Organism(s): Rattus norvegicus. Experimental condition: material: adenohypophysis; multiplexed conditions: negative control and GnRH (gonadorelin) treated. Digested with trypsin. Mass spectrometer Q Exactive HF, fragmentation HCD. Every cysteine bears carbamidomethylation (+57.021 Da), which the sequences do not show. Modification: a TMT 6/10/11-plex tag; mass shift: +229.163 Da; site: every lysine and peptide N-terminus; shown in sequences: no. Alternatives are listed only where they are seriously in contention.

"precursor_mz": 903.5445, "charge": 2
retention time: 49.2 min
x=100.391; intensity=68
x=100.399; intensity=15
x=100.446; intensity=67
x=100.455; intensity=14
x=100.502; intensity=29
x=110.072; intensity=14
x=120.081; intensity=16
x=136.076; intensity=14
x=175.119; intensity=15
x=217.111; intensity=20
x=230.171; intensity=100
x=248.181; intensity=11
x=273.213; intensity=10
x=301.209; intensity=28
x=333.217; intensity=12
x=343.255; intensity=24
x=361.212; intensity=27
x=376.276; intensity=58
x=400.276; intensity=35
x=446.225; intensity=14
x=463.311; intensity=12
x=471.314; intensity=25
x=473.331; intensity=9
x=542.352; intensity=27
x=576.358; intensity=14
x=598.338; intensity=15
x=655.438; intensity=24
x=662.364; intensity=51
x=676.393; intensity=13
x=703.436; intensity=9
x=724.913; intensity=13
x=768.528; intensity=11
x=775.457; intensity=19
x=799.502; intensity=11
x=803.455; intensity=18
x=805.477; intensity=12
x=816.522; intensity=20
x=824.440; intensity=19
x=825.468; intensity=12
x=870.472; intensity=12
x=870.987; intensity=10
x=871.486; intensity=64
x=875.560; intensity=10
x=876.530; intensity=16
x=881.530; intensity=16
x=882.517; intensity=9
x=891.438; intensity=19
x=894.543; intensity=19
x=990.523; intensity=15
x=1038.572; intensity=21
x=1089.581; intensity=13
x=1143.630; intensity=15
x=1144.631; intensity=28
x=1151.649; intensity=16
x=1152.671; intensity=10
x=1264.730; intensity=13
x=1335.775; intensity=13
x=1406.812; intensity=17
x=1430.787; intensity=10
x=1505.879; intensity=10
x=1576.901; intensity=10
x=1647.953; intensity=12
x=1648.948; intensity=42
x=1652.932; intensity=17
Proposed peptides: {"AVAALLTIPEAEK and a sodium ion in place of a proton (+21.982 Da), position not fixed by the fragments": 0.90}
Species: Rattus norvegicus
Precursor neutral mass: 1805.074 Da
Ion assignments: 230.17 (tag ion); 376.28 (y1); 400.28 (b2); 301.21 (b1); 542.35 (b4); 471.31 (b3); 655.44 (b5); 1038.57 (y7); 824.44 (y5); 894.54 (parent-H2O++); 1406.81 (y11); 1151.65 (y8); 576.36 (y3); 1335.78 (y10); 1264.73 (y9); 768.53 (b6); 273.21 (a1); 1505.88 (y12)